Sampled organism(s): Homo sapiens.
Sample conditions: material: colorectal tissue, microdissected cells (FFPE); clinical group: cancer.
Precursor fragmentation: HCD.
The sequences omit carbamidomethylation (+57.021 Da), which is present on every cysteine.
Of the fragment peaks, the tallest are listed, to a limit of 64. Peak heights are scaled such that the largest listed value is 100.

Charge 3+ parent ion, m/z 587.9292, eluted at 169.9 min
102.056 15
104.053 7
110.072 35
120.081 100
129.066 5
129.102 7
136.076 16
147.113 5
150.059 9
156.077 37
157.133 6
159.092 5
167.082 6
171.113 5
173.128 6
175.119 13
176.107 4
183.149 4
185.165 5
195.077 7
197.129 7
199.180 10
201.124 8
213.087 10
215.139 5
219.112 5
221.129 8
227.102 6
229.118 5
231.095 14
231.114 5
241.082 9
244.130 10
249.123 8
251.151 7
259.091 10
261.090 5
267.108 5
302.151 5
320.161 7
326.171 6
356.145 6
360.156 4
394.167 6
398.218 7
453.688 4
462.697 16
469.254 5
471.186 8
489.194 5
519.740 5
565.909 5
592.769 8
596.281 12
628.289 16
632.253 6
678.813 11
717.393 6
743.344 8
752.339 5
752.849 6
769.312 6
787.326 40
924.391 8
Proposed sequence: EEFTAFLHPEEFEH, confident, 99%
Modified residues: none; Elemental formula: C82H108N18O26; Calculated monoisotopic mass: 1760.7682 Da; Protein: Reticulocalbin-1 (RCN1, Q15293); Residues: 189-202; Organism: Homo sapiens
Assignments:
156.077: y1
787.326: y6
394.167: y6++
924.391: y7
462.697: y7++
592.769: y9++
628.289: y10++
678.813: y11++
752.339: y12++
259.091: b2
267.108: y2-H2O
769.312: y6-H2O
453.688: y7-H2O++
743.344: y12-H2O++
241.082: b2-H2O
489.194: b4-H2O
102.056: a1
231.095: a2
219.112: int AF
221.129: int FT-CO
227.102: int PE
231.114: int FT-H2O
249.123: int FT
251.151: int LH
302.151: int FTA-H2O
320.161: int FTA
356.145: int PEE
398.218: int FLH
469.254: int AFLH
632.253: int PEEFE
110.072: imm H
120.081: imm F